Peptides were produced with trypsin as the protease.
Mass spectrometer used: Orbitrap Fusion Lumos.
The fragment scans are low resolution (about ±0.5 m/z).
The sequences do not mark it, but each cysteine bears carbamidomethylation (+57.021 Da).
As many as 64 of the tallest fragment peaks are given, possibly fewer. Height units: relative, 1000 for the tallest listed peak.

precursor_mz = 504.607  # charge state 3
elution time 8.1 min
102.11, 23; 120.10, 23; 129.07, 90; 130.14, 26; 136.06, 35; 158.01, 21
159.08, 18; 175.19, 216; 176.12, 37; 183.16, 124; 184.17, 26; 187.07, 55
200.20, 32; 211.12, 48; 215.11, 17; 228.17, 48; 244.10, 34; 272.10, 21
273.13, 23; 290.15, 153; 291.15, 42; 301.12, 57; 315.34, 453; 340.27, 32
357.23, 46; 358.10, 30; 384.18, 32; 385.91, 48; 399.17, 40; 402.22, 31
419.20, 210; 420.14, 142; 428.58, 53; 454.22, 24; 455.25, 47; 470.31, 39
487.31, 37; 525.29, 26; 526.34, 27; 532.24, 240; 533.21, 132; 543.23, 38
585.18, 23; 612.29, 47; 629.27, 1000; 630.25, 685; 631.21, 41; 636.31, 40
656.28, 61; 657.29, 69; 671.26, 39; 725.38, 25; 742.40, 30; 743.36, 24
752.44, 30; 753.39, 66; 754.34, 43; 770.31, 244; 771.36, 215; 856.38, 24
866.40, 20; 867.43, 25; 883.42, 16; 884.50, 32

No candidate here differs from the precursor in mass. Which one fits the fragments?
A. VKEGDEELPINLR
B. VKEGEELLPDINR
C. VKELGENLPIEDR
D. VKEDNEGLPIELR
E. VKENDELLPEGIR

C. b and y ions matched to peaks: 6 for A, 7 for B, 17 for C, 5 for D and 5 for E.

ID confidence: near certain, 99%
Fragment matches:
175.19	y1
290.15	y2
419.20	y3
532.24	y4
629.27	y5
315.34	y5(2+)
742.40	y6
856.38	y7
228.17	b2
357.23	b3
470.31	b4
656.28	b6
770.31	b7
385.91	b7(2+)
883.42	b8
272.10	y2-H2O
273.13	y2-NH3
211.12	b2-NH3
752.44	b7-H2O
200.20	a2